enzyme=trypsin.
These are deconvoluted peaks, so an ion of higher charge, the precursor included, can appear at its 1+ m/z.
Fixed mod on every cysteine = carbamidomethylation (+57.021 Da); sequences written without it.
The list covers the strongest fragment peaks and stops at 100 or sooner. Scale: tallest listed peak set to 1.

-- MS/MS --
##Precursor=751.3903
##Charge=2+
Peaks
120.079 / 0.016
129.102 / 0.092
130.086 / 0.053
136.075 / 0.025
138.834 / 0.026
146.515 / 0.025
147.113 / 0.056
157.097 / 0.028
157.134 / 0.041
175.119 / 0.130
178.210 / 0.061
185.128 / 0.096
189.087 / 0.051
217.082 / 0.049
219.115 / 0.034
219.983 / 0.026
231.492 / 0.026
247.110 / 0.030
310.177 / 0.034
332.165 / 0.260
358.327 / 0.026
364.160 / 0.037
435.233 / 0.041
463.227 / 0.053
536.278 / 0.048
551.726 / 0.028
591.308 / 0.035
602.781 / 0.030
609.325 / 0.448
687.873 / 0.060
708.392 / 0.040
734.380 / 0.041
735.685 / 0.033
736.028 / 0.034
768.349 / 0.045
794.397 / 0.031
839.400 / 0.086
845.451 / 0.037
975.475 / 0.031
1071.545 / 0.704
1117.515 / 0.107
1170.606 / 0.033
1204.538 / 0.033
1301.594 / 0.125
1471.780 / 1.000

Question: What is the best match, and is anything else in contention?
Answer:
* ALM[+15.9949]VPEHVPTTYK	0.99

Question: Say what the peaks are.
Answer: 1071.545: y9, 609.325: y5, 332.165: b3, 185.128: b2, 129.102: y1-H2O, 147.113: y1, 130.086: y1-NH3, 463.227: VPEH internal, 536.278: y9++, 157.134: a2, 435.233: HVPT internal, 708.392: y6, 364.160: PEH internal, 845.451: y7, 591.308: y5-H2O, 310.177: y2, 219.115: M[+15.9949]V-CO internal, 1170.606: y10, 247.110: M[+15.9949]V internal, 136.075: imm. Y

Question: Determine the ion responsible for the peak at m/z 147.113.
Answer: m/z 147.113: y1, the last residue (K), charge 1+.

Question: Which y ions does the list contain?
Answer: y1, y2, y5, y6, y7, y9 and y10.

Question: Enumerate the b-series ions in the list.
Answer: b2 and b3.